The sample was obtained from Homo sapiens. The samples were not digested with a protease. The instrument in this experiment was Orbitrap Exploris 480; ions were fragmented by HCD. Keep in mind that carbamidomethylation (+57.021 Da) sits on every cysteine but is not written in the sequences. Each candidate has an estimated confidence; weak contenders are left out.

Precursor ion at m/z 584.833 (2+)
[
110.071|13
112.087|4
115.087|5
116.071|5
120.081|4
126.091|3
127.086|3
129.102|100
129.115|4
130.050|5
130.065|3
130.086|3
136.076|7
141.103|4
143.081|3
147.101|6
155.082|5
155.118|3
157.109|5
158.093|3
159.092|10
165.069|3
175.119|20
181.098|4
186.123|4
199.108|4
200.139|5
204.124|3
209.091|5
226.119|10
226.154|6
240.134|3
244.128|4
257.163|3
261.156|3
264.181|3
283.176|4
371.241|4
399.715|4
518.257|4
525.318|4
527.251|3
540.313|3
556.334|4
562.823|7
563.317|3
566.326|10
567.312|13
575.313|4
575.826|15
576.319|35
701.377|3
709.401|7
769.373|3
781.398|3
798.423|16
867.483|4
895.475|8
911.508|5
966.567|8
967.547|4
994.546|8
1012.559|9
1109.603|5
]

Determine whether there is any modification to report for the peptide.
No, nothing to report.

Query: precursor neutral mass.
1167.651 Da, i.e. (m/z − 1.00728) × 2.

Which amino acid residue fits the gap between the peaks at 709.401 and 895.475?
The step is 186.074; tryptophan (W) has residue mass 186.079 and matches it.

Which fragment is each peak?
175.119 is y1 +R, 701.377 is y6, 798.423 is y7 +P, 399.715 is y7++, 911.508 is y8 +L, 1012.559 is y9 +T, 371.241 is b3 +RTL, 525.318 is b5 +PG, 709.401 is b7 +PS, 895.475 is b8 +W, 994.546 is b9 +V, 157.109 is y1-H2O, 158.093 is y1-NH3, 257.163 is y2-NH3, 781.398 is y7-NH3, 129.115 is a1, 867.483 is a8, 575.826 is precursor-H2O++, 576.319 is precursor-NH3++, 112.087 is imm R-NH3, 159.092 is imm W

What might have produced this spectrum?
{"RTLPGPSWVR": "99%"}

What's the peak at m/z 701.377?
The ion at m/z 701.377 is y6, corresponding to the last 6 residues (GPSWVR), charge 1+.

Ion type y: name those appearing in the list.
y1, y6, y7, y8 and y9.

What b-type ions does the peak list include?
b3, b5, b7, b8 and b9.